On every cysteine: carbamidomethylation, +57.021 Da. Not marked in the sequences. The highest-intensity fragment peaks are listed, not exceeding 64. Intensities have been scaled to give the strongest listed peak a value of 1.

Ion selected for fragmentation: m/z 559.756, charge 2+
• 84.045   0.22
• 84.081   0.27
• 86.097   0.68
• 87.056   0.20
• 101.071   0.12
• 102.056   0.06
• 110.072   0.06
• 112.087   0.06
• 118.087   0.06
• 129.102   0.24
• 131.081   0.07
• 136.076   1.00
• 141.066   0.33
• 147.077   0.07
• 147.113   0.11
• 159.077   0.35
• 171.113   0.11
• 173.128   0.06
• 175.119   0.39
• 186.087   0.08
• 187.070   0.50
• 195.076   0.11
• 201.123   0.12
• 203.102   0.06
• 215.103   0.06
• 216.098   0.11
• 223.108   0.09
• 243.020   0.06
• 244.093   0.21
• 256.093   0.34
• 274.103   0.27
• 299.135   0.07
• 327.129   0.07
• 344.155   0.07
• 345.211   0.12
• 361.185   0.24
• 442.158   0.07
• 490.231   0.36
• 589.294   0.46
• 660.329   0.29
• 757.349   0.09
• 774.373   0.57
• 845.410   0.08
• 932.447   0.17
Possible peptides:
1. ADSANAVEGER | 99%
PTMs: none
Elemental formula: C43H71N15O20
Theoretical neutral mass: 1117.5000 Da
Intensity explained: 55%
Bonds covered: 8 of 10
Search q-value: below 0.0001
Species: Danio rerio
Measured neutral mass: 1117.497 Da
Order not fixed by the main ion series: A1-D2, G9-E10
Peak assignments: {"84.045": "Imm-E-H2O", "87.056": "Imm-N", "102.056": "Imm-E", "112.087": "Imm-R-NH3", "159.077": "a2", "171.113": "int(AV)", "175.119": "y1", "186.087": "int(AN)", "187.070": "b2", "256.093": "b3-H2O", "274.103": "b3", "327.129": "b4-H2O", "344.155": "y3-NH3", "361.185": "y3", "442.158": "b5-NH3", "490.231": "y4", "589.294": "y5", "660.329": "y6", "757.349": "y7-NH3", "774.373": "y7", "845.410": "y8", "932.447": "y9"}

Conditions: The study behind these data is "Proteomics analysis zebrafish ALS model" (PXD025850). The sample derives from Danio rerio. Conditions of this sample: material: whole larvae; time: 6 days post fertilization. Protease used: trypsin. The experiment used Q Exactive as its mass spectrometer.